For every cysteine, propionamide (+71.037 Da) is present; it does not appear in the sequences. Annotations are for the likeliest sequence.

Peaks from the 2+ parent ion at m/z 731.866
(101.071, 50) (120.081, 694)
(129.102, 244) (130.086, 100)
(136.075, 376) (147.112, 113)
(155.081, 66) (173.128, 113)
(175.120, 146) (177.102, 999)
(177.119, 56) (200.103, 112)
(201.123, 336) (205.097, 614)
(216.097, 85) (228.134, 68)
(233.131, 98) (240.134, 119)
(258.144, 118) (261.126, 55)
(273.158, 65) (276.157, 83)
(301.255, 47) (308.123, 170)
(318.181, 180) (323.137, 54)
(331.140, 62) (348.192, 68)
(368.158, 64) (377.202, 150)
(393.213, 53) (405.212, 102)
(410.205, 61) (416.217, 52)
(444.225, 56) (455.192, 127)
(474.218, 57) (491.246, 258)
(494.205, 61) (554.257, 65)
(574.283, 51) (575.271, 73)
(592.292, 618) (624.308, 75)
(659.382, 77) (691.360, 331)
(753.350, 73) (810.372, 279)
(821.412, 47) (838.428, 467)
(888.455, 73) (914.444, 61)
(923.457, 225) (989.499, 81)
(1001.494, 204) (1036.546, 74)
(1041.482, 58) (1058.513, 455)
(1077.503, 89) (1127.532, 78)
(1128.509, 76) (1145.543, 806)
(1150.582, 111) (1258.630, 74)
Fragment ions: y1 at 147.11; y2 at 276.16; y3 at 377.20; y4 at 491.25; y5 at 592.29; y6 at 691.36; y7 at 838.43; y8 at 1001.49; y9 at 1058.51; y10 at 1145.54; y11 at 1258.63; b2 at 205.10; b3 at 318.18; b4 at 405.21; y1-H2O at 129.10; y1-NH3 at 130.09; y2-H2O at 258.14; y4-NH3 at 474.22; y5-H2O at 574.28; y5-NH3 at 575.27; y9-NH3 at 1041.48; y10-H2O at 1127.53; y10-NH3 at 1128.51; b5-H2O at 444.23; a2 at 177.10; internal IS-CO at 173.13; internal IS at 201.12; internal TN at 216.10; internal SGY at 308.12; internal FIS at 348.19; internal GYF at 368.16; internal YFV at 410.21; internal SGYF at 455.19; Imm-F at 120.08; Imm-Y at 136.08
Top hit: GFISGYFVTNTEK (very high)
Mods: none
Formula: C68H99N15O21
Calculated monoisotopic mass: 1461.7140 Da
Backbone bonds with an ion: 11 of 12
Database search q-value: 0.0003
Neutral mass: 1461.717 Da
Stretches of unproven order: G1-F2

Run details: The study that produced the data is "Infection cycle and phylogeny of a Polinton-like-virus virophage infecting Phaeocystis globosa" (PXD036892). Sample details: method: Q Exactive HF. Cleaved with trypsin. Fragmented using HCD.